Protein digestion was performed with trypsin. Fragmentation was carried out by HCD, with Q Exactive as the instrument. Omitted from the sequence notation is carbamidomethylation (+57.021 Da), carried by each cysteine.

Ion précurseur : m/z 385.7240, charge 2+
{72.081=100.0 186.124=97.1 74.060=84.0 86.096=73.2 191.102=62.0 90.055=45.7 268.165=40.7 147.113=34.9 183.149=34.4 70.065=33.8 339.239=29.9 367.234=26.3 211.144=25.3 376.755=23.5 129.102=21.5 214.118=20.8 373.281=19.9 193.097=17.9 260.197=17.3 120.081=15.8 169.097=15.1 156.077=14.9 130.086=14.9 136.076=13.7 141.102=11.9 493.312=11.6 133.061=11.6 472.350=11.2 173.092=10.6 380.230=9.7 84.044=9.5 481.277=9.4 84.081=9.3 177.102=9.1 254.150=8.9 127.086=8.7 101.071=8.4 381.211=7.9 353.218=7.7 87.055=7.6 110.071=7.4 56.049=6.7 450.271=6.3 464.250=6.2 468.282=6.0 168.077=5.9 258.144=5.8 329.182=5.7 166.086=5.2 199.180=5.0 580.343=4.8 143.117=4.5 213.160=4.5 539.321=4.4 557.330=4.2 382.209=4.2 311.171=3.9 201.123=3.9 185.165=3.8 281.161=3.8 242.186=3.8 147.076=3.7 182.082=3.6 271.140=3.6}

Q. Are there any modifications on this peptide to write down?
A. No.

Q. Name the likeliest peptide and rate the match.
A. NVPIGVTA
Confidence: 95%

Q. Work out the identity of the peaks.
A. y1 90.055; y2 191.102; y6 557.330; b2 214.118; b3 311.171; b5 481.277; b6 580.343; y2-H2O 173.092; y4-H2O 329.182; y6-H2O 539.321; b5-NH3 464.250; a1 87.055; a2 186.124; internal PI-CO 183.149; internal VT 201.123; internal PI 211.144; internal GVT 258.144; internal PIG 268.165; internal VPIG 367.234; internal PIGVT 468.282; immonium P 70.065; immonium V 72.081; immonium T 74.060; immonium L/I 86.096